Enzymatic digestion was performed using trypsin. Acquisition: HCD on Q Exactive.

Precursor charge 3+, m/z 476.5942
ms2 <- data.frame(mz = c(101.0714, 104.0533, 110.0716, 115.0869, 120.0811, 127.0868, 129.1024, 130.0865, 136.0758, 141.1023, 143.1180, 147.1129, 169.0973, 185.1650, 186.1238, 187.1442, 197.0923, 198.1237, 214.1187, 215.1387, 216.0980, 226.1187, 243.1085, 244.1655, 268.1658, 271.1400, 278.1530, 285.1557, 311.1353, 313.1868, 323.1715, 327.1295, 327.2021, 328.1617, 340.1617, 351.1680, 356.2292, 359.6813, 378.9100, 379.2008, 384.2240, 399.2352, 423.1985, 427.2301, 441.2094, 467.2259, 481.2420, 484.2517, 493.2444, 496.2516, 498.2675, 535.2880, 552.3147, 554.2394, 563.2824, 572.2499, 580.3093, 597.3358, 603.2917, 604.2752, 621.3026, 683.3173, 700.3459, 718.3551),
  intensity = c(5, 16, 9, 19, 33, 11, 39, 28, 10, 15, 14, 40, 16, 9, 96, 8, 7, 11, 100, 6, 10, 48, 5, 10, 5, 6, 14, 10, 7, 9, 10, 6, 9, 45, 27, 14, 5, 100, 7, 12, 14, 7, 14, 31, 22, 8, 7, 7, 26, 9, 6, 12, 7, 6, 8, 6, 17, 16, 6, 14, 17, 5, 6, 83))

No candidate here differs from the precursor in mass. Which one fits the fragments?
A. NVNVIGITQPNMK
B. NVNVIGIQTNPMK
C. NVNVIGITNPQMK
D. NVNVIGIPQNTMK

Best fit: D

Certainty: very high, 98%
Identified fragments:
- imm. Q, 101.0714
- imm. M, 104.0533
- y1-H2O, 129.1024
- y1-NH3, 130.0865
- y1, 147.1129
- a2, 186.1238
- b2-NH3, 197.0923
- int(PQ-CO), 198.1237
- b2, 214.1187
- int(NT), 216.0980
- int(PQ), 226.1187
- int(QN), 243.1085
- int(GIP), 268.1658
- y2, 278.1530
- b3-NH3, 311.1353
- int(VNV), 313.1868
- int(NVI), 327.2021
- b3, 328.1617
- int(PQN), 340.1617
- y6-NH3(2+), 351.1680
- y6(2+), 359.6813
- y3, 379.2008
- int(NVIG), 384.2240
- a4, 399.2352
- b4, 427.2301
- int(PQNT), 441.2094
- y4, 493.2444
- int(PQNTM), 572.2499
- b6-NH3, 580.3093
- b6, 597.3358
- y5-H2O, 603.2917
- y5-NH3, 604.2752
- y5, 621.3026
- y6-H2O, 700.3459
- y6, 718.3551